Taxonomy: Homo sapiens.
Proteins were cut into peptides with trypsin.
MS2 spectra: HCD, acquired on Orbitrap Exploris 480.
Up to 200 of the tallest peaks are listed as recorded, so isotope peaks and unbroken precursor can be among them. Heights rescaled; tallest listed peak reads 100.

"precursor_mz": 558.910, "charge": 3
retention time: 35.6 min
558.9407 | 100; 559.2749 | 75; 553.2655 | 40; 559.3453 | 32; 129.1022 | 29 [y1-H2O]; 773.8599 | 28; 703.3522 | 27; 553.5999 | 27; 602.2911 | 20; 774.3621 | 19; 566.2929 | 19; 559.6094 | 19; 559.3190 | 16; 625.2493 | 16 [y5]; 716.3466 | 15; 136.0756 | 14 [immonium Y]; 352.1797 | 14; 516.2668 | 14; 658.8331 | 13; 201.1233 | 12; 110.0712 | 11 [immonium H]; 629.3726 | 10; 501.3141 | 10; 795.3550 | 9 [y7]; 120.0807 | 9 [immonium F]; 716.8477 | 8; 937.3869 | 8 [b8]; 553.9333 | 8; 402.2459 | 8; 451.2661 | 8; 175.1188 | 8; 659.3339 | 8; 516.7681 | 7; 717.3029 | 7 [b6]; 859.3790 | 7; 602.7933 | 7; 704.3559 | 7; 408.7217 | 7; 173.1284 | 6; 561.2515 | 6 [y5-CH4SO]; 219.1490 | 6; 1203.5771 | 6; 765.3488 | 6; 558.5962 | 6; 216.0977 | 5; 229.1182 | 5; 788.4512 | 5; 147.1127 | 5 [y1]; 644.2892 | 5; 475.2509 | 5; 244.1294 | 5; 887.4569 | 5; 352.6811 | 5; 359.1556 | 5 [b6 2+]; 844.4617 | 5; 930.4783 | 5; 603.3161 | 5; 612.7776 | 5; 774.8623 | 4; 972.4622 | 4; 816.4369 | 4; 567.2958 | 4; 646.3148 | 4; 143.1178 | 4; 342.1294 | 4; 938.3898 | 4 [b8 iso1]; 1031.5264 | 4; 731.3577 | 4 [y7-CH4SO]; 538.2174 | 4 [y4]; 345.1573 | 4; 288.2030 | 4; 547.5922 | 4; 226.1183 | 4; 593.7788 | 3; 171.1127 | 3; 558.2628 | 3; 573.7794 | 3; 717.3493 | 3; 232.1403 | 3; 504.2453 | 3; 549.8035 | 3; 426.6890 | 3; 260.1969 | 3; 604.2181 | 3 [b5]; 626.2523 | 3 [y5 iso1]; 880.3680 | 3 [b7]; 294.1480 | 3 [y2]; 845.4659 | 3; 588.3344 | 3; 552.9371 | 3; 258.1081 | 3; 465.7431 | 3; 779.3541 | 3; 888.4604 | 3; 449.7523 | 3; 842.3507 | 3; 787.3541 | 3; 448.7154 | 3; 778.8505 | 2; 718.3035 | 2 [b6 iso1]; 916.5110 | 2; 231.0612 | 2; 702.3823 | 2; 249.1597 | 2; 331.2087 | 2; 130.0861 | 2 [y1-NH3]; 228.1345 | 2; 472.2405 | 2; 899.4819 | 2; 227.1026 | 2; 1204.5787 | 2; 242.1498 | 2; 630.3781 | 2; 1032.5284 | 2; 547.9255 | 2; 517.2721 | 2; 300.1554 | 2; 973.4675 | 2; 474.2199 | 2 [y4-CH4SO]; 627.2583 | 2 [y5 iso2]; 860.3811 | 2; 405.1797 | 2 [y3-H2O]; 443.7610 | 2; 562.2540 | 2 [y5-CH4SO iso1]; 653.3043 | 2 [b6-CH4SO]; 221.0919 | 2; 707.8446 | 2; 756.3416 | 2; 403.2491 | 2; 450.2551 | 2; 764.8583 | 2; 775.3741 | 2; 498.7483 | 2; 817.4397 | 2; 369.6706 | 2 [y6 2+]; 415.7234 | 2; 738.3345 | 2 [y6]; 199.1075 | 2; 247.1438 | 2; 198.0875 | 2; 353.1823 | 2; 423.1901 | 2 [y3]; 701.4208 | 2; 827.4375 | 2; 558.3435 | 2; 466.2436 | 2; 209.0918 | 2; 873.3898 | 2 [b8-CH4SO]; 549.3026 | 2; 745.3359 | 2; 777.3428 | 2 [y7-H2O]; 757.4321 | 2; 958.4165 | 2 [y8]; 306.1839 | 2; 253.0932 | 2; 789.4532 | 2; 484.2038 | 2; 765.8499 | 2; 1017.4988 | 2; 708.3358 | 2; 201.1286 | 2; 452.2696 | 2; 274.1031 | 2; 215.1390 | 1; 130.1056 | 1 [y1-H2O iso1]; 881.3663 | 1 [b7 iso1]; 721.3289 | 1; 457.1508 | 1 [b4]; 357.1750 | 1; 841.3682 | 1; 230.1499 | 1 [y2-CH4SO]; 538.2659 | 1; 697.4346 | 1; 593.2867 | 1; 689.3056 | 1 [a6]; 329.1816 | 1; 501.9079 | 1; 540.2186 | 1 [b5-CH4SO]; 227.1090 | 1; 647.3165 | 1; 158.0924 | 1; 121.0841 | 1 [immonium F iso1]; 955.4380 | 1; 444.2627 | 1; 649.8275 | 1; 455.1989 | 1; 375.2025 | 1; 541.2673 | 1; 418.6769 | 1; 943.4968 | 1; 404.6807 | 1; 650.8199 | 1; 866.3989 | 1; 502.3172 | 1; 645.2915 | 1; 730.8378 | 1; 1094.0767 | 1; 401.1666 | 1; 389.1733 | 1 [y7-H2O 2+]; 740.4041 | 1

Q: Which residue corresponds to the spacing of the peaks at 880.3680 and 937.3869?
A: They sit 57.0189 apart, and that matches glycine (G) (residue mass 57.0215).

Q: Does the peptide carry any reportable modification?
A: Yes, it carries oxidation on M2 and oxidation on M13.

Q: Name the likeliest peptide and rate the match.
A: GM[Oxidation]DHFLYGLSDEM[Oxidation]K
Match confidence: very high, 99%
Further peaks fit a co-eluting peptide: KDDLGDTNLHDYLR/3 at m/z 558.94, with 175.1188 is y1 | 244.1294 is b2 | 288.2030 is y2 | 451.2661 is y3 | 472.2405 is b4 | 566.2929 is y4 | 644.2892 is b6 | 703.3522 is y5 | 745.3359 is b7 | 816.4369 is y6 | 859.3790 is b8 | 930.4783 is y7 | 972.4622 is b9 | 1031.5264 is y8 | 1203.5771 is y10